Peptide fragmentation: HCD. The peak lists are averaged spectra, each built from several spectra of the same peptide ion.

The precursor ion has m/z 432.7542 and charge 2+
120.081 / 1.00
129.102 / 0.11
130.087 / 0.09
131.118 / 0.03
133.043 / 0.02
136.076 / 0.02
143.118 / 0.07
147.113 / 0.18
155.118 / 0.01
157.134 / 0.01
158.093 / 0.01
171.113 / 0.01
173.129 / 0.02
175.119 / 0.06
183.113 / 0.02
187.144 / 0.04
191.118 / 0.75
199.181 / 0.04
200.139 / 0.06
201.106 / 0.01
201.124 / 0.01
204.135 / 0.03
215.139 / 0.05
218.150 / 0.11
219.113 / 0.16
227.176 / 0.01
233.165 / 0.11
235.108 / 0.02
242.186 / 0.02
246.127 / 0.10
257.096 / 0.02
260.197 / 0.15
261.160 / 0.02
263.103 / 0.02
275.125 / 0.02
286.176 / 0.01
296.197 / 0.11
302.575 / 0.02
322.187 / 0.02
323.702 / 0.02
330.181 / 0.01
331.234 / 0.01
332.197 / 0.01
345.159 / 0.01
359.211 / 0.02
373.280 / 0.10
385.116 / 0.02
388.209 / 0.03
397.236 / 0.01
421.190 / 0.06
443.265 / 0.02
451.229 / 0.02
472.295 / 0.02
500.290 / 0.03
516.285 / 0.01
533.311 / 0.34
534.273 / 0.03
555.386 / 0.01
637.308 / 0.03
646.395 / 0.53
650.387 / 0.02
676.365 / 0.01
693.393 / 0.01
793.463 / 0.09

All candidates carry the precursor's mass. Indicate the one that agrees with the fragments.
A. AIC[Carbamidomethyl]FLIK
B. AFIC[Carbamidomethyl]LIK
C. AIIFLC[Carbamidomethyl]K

Answer: B, AFIC[Carbamidomethyl]LIK.

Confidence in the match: 0.99
Annotated peaks:
147.113	y1
260.197	y2
373.280	y3
533.311	y4
646.395	y5
323.702	y5++
793.463	y6
397.236	y6++
219.113	b2
332.197	b3
129.102	y1-H2O
130.087	y1-NH3
242.186	y2-H2O
516.285	y4-NH3
191.118	a2
199.181	int. LI-CO
227.176	int. LI
233.165	int. FI-CO
261.160	int. FI
421.190	int. FIC[Carbamidomethyl]
500.290	int. IC[Carbamidomethyl]LI
534.273	int. FIC[Carbamidomethyl]L
120.081	imm(F)
133.043	imm(C(cam))